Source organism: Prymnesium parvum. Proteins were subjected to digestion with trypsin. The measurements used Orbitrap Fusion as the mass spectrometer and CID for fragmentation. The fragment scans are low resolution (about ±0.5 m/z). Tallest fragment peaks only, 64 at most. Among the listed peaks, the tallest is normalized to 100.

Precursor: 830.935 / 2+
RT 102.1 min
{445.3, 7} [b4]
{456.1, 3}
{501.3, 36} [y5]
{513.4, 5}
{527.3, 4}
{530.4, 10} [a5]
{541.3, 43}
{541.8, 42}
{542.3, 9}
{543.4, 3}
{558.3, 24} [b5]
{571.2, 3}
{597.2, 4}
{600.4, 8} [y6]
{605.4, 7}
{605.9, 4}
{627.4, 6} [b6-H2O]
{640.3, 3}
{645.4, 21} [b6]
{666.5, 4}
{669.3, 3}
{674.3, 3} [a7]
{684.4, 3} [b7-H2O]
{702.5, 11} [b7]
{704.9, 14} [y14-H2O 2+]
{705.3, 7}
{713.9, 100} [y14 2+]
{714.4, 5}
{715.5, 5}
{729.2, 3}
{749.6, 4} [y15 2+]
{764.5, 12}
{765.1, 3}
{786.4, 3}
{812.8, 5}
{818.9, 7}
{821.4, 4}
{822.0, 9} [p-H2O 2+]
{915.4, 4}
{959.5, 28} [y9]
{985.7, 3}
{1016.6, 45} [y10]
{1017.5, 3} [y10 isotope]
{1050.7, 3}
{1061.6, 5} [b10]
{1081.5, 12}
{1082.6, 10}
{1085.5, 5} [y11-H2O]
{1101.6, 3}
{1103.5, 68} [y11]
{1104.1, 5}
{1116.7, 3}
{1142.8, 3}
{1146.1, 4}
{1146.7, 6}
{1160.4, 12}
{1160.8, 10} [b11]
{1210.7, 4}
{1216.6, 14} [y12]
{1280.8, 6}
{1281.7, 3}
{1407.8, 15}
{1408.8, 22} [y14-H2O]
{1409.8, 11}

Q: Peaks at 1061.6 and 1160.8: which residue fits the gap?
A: With a residue mass of 99.1, valine (V) matches the gap of 99.2.

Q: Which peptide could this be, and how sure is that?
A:
* YAPLLSGPFDVPSAAR | 99%

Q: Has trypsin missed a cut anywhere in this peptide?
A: There are none.